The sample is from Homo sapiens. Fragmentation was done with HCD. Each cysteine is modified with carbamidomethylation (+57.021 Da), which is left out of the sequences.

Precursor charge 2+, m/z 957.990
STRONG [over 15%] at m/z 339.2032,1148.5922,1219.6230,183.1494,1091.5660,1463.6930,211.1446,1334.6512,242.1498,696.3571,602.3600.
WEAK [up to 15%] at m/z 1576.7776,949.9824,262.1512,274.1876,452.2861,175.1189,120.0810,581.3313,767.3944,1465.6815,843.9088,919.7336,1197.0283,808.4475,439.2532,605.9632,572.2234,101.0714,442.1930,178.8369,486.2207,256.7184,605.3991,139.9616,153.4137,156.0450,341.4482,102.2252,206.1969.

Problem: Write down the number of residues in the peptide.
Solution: 18 amino acid residues.

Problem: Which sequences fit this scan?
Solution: PIQLEDAGSSSLDNLLSR [99%]

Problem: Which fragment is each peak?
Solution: 101.07 immonium Q, 175.12 y1, 183.15 a2, 211.14 b2, 242.15 IQ internal, 262.15 y2, 339.20 b3, 452.29 b4, 486.22 QLED internal, 581.33 b5, 602.36 y5, 696.36 b6, 767.39 b7, 843.91 y16-H2O^2, 1091.57 y10, 1148.59 y11, 1219.62 y12, 1334.65 y13, 1463.69 y14, 1576.78 y15